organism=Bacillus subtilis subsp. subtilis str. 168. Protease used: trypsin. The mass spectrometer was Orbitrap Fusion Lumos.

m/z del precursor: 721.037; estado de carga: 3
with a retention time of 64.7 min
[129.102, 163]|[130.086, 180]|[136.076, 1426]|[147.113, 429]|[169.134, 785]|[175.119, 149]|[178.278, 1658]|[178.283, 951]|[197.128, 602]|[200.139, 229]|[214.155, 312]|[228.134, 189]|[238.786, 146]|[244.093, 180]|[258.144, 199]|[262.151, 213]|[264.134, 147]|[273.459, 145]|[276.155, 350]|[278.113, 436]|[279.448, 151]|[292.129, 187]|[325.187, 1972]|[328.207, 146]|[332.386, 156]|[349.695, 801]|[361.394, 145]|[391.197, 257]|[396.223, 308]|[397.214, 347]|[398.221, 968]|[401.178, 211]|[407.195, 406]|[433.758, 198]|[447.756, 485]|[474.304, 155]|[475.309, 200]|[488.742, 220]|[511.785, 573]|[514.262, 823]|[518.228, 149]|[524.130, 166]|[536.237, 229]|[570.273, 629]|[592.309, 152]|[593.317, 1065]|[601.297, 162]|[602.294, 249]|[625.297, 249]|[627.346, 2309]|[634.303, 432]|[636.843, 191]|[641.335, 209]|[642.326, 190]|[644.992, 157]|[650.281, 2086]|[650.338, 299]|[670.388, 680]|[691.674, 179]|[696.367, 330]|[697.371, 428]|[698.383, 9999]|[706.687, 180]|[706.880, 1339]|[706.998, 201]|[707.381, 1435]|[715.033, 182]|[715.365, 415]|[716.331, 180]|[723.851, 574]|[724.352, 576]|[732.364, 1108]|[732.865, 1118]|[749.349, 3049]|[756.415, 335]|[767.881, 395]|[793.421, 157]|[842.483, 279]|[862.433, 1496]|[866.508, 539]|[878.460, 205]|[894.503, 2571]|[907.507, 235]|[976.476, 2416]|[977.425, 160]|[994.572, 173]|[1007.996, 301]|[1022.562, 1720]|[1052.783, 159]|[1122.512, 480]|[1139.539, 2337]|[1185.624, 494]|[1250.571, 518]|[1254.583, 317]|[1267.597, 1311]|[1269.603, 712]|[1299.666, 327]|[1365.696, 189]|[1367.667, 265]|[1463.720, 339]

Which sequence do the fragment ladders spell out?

The precursor ion at m/z 721.037 carries charge 3+, so its neutral mass is 2160.089 Da.

y series, C-terminal residue first, counted from water plus a proton (19.018):
y1 147.113: +128.095 = K
y2 276.155: +129.042 = E
y3 407.195: +131.040 = M
y4 536.237: +129.042 = E
y5 650.281: +114.044 = N
y6 749.349: +99.068 = V
y7 862.433: +113.084 = L/I
y8 976.476: +114.043 = N
y9 1139.539: +163.063 = Y
y10 1267.597: +128.058 = Q
y12 1463.720: +196.123 = tentatively P + V, order unknown
Delta mass, final y ion to intact peptide (MH+): 697.38 = an unresolved gap

Stepping through the b ions from the N-terminus, beginning from a proton (1.007):
b? 401.178: +400.171 = an unresolved gap
b? 514.262: +113.084 = L/I
b? 627.346: +113.084 = L/I
b? 698.383: +71.037 = A
b? 894.503: +196.120 = tentatively P + V, order unknown
b? 1022.562: +128.059 = Q
b? 1185.624: +163.062 = Y
b? 1299.666: +114.042 = N

Putting the steps together: <gap 400.171>LLA<gap 196.120>QYNLVNEMEK. This is not a full sequence. L stands for leucine or isoleucine, which have the same mass.

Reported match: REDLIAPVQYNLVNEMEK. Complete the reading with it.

- RED: calculated 400.171, observed 400.171
- PV: calculated 196.121, observed 196.120
The peptide's calculated mass is 2160.089 Da.

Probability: 99%
Explained peaks: {"147.113": "y1", "276.155": "y2", "407.195": "y3", "536.237": "y4", "650.281": "y5", "749.349": "y6", "862.433": "y7", "976.476": "y8", "488.742": "y8++", "1139.539": "y9", "570.273": "y9++", "1267.597": "y10", "634.303": "y10++", "1463.720": "y12", "732.364": "y12++", "767.881": "y13++", "401.178": "b3", "514.262": "b4", "627.346": "b5", "698.383": "b6", "349.695": "b6++", "398.221": "b7++", "894.503": "b8", "447.756": "b8++", "1022.562": "b9", "511.785": "b9++", "1185.624": "b10", "593.317": "b10++", "1299.666": "b11", "650.338": "b11++", "706.880": "b12++", "756.415": "b13++", "1007.996": "b17++", "129.102": "y1-H2O", "130.086": "y1-NH3", "258.144": "y2-H2O", "518.228": "y4-H2O", "1122.512": "y9-NH3", "1250.571": "y10-NH3", "625.297": "y10-H2O++", "723.851": "y12-NH3++", "641.335": "b11-H2O++", "670.388": "a6", "866.508": "a8", "994.572": "a9", "715.033": "prec-H2O+++", "715.365": "prec-NH3+++", "169.134": "PV-CO internal", "197.128": "PV internal", "200.139": "VQ-CO internal", "228.134": "VQ internal", "244.093": "NE internal", "264.134": "QY-CO internal", "278.113": "YN internal", "292.129": "QY internal", "325.187": "PVQ internal", "391.197": "VQY internal", "396.223": "APVQ internal", "602.294": "PVQYN internal", "136.076": "immonium Y", "707.381": "b12++ isotope", "724.352": "y12-NH3++ isotope", "732.865": "y12++ isotope"}